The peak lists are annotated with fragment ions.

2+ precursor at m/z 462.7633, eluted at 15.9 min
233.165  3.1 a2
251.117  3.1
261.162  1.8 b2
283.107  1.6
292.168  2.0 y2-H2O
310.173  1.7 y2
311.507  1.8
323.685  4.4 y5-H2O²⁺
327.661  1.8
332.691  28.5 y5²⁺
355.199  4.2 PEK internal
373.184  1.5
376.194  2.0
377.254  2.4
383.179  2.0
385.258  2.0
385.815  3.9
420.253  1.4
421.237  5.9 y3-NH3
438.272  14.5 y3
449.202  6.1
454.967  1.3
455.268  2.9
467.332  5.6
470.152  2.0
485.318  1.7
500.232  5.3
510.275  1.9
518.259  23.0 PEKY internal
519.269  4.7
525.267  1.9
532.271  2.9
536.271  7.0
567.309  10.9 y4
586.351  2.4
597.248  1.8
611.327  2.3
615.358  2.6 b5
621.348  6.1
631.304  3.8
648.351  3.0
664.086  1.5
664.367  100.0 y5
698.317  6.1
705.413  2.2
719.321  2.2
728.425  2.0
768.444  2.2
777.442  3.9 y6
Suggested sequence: FIPEKYK
Estimated probability: 0.99
PTMs: none | Theoretical neutral mass: 923.5117 Da | Error: +0.4 ppm | Backbone bonds with an ion: 5 of 6 | Neutral mass: 923.512 Da | Order not shown by the fragments: Y6-K7

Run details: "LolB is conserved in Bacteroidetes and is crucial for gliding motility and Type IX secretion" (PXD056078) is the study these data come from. The sample comes from Flavobacterium johnsoniae. Protein digestion was performed with trypsin. The spectra were recorded on timsTOF Pro.